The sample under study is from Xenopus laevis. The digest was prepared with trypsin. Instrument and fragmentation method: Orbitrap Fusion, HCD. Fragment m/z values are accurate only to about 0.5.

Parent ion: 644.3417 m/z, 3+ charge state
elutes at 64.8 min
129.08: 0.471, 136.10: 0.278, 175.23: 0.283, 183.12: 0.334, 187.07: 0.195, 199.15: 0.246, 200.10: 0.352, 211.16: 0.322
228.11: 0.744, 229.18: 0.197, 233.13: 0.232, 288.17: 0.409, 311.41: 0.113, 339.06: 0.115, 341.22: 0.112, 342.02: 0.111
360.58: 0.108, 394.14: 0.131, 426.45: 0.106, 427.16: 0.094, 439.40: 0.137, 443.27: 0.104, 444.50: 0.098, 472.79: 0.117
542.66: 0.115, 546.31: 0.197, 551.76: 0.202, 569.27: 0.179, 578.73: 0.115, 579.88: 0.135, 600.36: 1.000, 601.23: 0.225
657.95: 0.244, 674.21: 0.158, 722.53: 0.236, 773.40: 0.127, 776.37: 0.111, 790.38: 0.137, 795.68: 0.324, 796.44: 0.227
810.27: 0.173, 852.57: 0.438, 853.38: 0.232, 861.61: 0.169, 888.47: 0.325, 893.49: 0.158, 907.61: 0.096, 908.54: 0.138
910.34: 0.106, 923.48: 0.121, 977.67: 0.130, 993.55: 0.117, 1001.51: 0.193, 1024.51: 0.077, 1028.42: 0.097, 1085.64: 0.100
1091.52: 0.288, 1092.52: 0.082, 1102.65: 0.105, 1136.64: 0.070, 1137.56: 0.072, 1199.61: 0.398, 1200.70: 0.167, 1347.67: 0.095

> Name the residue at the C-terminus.
Arginine (R).

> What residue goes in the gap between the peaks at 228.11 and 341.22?
That is a gap of 113.11, so it matches leucine or isoleucine (L/I) (residue mass 113.08).

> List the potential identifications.
* VQLFEDPTIDKEVEIR (99%)

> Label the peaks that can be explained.
175.23 y1, 200.10 a2, 211.16 b2-NH3, 228.11 b2, 288.17 y2, 341.22 b3, 551.76 y9(2+), 579.88 b10(2+), 600.36 y10(2+), 657.95 y11(2+), 722.53 y12(2+), 773.40 y6, 795.68 y13(2+), 852.57 y14(2+), 888.47 y7, 907.61 y15-H2O(2+), 1001.51 y8, 1102.65 y9, 1199.61 y10, 1200.70 y10+i

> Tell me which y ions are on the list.
y1, y2, y6, y7, y8, y9, y10, y11, y12, y13 and y14.

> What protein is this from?
CDK-activating kinase assembly factor MAT1 (mnat1, P51951), residues 60 to 75; it is shared, with other genes numbering 2.